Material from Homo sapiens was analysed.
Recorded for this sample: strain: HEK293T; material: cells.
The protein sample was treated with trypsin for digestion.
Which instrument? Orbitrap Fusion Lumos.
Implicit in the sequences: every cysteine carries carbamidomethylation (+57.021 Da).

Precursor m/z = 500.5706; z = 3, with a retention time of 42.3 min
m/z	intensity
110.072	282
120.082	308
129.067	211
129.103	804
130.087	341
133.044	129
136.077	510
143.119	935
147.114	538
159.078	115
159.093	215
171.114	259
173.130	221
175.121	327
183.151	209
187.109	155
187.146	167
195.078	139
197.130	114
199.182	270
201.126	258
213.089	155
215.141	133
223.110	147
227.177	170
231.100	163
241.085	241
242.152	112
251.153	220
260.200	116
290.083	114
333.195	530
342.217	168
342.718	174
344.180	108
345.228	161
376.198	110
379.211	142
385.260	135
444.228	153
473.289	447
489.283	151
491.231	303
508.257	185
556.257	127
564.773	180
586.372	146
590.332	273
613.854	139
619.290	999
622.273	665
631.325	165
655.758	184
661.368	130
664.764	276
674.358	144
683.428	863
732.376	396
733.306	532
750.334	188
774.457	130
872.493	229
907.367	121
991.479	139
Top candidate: EELHQLQCEWK (confidence 99%)
PTMs: only the fixed ones; Formula: C65H98N18O21S; Calculated mass: 1498.6875 Da; Precursor error: +1.7 ppm; Organism: Homo sapiens; Neutral mass: 1498.690 Da; Order not fixed by the main ion series: E1-L3, Q5-L6, C8-E9
Fragment assignments: [(147.114, "y1 +K"), (333.195, "y2 +W"), (622.273, "y4 +CE"), (750.334, "y5 +Q"), (991.479, "y7 +QL"), (564.773, "y8++ +H"), (129.103, "y1-H2O"), (130.087, "y1-NH3"), (444.228, "y3-H2O"), (223.110, "y3-NH3++"), (733.306, "y5-NH3"), (556.257, "y8-NH3++"), (241.085, "b2-H2O"), (491.231, "b4-H2O"), (619.290, "b5-H2O"), (732.376, "b6-H2O"), (231.100, "a2"), (379.211, "internal LHQ"), (508.257, "internal ELHQ"), (110.072, "imm(H)"), (133.044, "imm(C(cam))"), (159.093, "imm(W)")]